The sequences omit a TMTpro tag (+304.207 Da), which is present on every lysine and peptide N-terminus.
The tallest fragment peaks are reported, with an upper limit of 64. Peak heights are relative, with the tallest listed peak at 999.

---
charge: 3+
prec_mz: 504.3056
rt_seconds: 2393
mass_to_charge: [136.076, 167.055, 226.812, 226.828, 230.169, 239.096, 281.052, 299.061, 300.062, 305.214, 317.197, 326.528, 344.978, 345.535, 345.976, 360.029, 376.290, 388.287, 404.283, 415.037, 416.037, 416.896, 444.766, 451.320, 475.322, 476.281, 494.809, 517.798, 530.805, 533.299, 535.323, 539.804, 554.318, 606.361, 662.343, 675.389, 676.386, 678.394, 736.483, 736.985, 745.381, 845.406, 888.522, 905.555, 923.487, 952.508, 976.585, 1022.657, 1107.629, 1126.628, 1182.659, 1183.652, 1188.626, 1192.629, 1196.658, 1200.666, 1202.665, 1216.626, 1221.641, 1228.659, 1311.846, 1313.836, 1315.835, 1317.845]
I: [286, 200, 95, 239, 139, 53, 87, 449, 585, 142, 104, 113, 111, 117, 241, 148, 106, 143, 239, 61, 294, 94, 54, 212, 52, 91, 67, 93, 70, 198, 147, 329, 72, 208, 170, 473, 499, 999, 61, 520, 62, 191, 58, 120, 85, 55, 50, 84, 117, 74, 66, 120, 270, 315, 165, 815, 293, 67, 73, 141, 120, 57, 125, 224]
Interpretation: VMAPSNRK (confidence 90%)
Mods: only the fixed ones
Chemical formula: C53[13C]14H117N15[15N]4O17S
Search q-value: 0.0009
Stretches of unproven order: P4-R7
Explained peaks: tag ion = 305.21, a1 = 376.29, b1 = 404.28, y5-NH3^2 = 444.77, y1 = 451.32, b7^2 = 530.81, b2 = 535.32, y7^2 = 554.32, b3 = 606.36, y5-NH3 = 888.52, y5 = 905.56, y6 = 976.59, y7 = 1107.63

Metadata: The proteins underwent trypsin digestion. Analysis was carried out on Orbitrap Fusion Lumos.